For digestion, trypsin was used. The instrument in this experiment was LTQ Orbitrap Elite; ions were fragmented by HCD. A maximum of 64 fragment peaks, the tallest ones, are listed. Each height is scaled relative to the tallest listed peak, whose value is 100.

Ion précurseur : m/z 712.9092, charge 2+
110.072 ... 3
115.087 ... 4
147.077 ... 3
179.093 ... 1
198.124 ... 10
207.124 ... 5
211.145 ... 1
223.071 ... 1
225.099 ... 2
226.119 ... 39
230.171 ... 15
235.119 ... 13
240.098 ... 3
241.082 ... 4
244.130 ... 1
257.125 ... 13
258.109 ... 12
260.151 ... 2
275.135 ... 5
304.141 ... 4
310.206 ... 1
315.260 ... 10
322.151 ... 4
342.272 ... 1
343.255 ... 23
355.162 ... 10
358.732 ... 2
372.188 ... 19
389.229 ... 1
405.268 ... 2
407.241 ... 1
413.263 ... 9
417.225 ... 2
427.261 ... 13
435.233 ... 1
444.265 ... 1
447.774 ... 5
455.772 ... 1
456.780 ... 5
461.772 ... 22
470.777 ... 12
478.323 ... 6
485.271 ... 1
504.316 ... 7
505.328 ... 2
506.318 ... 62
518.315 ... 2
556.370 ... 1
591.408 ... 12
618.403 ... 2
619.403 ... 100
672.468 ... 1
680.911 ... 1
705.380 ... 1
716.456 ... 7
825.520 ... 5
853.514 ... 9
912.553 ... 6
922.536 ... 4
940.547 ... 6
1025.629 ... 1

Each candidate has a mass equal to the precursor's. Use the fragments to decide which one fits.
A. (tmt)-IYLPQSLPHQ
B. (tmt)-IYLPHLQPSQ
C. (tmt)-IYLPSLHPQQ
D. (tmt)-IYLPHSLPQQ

Option D. b and y ions matched: 5 for A, 7 for B, 7 for C and 12 for D.

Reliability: 0.99
Identified fragments:
110.07	immonium H
147.08	y1+
198.12	int. PQ-CO
207.12	int. PH-CO
211.15	int. LP
225.10	int. HS
226.12	int. PQ
230.17	intact tag
235.12	int. PH
257.13	y2-H2O+
258.11	y2-NH3+
275.14	y2+
304.14	int. PHS-H2O
315.26	a1+
322.15	int. PHS
343.26	b1+
355.16	y3-NH3+
372.19	y3+
427.26	b5++
435.23	int. LPHS
461.77	b6-H2O++
470.78	b6++
478.32	a2+
485.27	y4+
506.32	b2+
518.32	b7-H2O++
591.41	a3+
619.40	b3+
716.46	b4+
825.52	a5+
853.51	b5+
912.55	a6+
922.54	b6-H2O+
940.55	b6+